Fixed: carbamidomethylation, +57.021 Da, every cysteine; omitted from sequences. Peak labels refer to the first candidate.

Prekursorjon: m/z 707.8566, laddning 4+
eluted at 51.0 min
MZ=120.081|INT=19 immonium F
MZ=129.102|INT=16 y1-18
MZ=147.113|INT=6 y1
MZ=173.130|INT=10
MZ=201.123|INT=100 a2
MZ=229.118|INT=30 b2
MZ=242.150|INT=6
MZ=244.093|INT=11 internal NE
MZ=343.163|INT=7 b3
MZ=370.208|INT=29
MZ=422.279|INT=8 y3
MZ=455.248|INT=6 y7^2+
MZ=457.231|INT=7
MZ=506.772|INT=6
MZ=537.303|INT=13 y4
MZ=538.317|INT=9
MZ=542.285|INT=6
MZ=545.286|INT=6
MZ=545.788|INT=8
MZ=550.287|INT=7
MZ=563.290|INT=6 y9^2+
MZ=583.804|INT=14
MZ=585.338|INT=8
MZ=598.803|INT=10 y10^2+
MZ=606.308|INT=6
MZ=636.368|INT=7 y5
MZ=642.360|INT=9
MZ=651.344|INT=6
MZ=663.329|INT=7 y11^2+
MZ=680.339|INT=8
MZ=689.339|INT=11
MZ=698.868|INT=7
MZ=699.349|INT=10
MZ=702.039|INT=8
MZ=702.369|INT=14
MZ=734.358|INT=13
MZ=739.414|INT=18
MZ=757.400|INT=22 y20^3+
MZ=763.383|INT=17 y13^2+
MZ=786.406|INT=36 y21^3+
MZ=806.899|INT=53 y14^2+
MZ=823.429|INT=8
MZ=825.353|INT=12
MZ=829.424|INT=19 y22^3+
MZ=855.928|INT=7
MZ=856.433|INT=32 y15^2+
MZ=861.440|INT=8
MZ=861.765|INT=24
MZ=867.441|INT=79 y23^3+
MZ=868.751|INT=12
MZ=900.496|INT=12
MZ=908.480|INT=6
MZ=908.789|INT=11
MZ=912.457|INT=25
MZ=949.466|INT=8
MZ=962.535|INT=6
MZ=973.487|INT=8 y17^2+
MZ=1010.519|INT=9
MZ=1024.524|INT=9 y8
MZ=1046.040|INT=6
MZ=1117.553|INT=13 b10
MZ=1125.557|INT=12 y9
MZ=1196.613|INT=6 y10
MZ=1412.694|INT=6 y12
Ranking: {"DLNESPVKSFVSISEATDCLVDFKK": "confident, 99%"}
Formula: C124H198N30O43S | Theoretical neutral mass: 2827.3950 Da | Mass error: +0.8 ppm | Backbone bonds with an ion: 18 of 24 | Observed mass: 2827.397 Da | Stretches of unproven order: D1-L2, P6-K8, S9-F10, C19-L20, F23-K24

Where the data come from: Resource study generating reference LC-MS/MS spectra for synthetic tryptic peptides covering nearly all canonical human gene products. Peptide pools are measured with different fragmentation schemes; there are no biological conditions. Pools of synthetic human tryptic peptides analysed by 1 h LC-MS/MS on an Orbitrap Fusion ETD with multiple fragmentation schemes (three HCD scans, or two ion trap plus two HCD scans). Sample conditions: run type: standard. Fragmentation | HCD. The peptides are synthetic standards.